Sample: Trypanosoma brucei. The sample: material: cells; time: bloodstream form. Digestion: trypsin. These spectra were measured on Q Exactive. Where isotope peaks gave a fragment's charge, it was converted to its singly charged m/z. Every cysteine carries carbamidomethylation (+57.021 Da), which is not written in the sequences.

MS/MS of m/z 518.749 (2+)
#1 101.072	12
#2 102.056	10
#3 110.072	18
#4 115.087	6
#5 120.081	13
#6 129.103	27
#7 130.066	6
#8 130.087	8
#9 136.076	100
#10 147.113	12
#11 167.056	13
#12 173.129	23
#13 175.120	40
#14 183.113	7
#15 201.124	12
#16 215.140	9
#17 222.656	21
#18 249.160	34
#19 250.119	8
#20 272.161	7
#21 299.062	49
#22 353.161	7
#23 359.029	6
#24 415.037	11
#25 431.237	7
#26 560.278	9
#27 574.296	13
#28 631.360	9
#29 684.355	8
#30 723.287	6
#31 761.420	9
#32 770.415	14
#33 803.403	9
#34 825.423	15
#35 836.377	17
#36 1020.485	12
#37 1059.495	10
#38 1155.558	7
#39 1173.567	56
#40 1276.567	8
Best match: TVLDACMAR
Confidence: probable
PTMs: only the fixed ones
Elemental formula: C41H73N13O14S2
Explained intensity: 16%
Backbone bonds with an ion: 3 of 8
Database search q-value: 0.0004
Protein's organism: Trypanosoma brucei
Identified fragments: 173.129 is a2, 175.120 is y1, 183.113 is b2-H2O, 201.124 is b2, 723.287 is y6, 836.377 is y7